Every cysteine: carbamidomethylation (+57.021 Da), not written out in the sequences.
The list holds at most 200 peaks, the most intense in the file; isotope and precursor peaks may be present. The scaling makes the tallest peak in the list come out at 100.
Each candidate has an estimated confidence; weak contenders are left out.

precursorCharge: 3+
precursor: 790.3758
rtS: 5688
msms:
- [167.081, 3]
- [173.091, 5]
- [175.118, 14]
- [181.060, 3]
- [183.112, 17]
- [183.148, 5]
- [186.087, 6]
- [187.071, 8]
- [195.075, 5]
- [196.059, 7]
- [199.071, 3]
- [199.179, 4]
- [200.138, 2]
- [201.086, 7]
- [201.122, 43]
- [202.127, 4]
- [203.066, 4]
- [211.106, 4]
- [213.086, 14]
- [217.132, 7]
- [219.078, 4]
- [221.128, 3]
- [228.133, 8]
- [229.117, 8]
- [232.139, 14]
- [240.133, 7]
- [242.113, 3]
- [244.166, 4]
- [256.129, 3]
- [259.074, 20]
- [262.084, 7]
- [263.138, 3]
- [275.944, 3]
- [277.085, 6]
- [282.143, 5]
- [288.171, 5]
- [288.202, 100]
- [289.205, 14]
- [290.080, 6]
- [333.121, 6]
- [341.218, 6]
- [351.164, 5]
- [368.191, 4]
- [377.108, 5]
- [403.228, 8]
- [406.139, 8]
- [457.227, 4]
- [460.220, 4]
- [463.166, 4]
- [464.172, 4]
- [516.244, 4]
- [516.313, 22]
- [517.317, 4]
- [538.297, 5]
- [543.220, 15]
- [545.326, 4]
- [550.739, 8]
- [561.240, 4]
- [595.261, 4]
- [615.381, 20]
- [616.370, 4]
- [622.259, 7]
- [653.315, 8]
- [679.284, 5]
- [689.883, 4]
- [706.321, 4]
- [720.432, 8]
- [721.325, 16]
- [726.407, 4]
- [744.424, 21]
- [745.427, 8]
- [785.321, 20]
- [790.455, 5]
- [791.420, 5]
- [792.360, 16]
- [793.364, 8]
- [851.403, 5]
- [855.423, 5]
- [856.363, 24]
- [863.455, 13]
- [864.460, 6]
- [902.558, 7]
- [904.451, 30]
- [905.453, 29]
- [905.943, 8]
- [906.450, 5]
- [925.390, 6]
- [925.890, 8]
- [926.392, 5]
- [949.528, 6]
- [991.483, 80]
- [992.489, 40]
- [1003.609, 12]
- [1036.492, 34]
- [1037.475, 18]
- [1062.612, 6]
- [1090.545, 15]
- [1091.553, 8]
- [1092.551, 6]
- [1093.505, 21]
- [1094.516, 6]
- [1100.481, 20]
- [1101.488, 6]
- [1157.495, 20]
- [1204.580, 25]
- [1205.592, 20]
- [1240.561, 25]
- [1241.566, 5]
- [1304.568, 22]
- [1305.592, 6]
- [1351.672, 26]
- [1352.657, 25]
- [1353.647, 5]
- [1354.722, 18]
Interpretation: EVANM(+15.99)AEEKFNVSCEVIDLR
Conf.: 99%
Other possibilities: none found
Elemental formula: C99H161N27O36S2
Explained intensity: 45%
Backbone bonds with an ion: 11 of 19
Organism: Mytilus edulis
Neutral mass: 2368.106 Da
Annotation: 175.118 y1, 288.202 y2, 403.228 y3, 516.313 y4, 615.381 y5, 744.424 y6, 904.451 y7, 991.483 y8, 1090.545 y9, 1351.672 y11, 229.117 b2, 726.407 y6-H2O, 211.106 b2-H2O, 282.143 b3-H2O, 543.220 b5-H2O, 201.122 a2, 173.091 internal AE-CO, 186.087 internal AN, 201.086 internal AE, 219.078 internal M(+15.99)A, 262.084 internal NM(+15.99), 290.080 internal CE, 333.121 internal ANM(+15.99), 377.108 internal SCE, 457.227 internal EVID, 202.127 a2 iso1, 289.205 y2 iso1, 517.317 y4 iso1, 745.427 y6 iso1, 905.453 y7 iso1, 906.450 y7 iso2, 992.489 y8 iso1, 1091.553 y9 iso1, 1092.551 y9 iso2

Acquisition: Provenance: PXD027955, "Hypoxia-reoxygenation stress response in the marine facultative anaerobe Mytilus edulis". organism=Mytilus edulis. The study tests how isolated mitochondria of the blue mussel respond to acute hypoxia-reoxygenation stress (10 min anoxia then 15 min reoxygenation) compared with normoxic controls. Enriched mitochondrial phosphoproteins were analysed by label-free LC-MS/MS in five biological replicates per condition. Enzyme: trypsin. Instrument used: Q Exactive.